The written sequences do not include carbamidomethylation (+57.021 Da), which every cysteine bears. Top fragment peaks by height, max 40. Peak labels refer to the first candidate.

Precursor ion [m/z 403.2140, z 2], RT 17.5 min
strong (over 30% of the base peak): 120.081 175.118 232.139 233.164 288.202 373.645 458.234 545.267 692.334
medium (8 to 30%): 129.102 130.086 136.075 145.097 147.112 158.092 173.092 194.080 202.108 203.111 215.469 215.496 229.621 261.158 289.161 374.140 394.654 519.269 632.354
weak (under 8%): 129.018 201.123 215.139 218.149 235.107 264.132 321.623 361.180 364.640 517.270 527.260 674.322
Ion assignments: y1 = 175.118; y2 = 232.139; y3 = 361.180; y4 = 458.234; y4^2 = 229.621; y5 = 545.267; y6 = 692.334; b2 = 261.158; y1-NH3 = 158.092; y5-H2O = 527.260; y5-H2O^2 = 264.132; y6-H2O = 674.322; a2 = 233.164; internal FS = 235.107; imm(F) = 120.081
Candidate: IFSPEGR 99%
PTMs: none; Theoretical neutral mass: 804.4130 Da; Precursor mass error: +0.6 ppm; Share of listed intensity explained: 56%; Bonds covered: 6 of 6; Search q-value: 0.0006; Precursor neutral mass: 804.413 Da

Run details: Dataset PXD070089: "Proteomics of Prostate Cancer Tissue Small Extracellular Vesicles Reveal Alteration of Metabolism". The sample under study is from Mus musculus. Conditions of this sample: material: prostate tissue small extracellular vesicles; extract: ultracentrifugation with iodixanol density cushion. Protease: trypsin. Note that the data were acquired on Q Exactive HF with HCD fragmentation.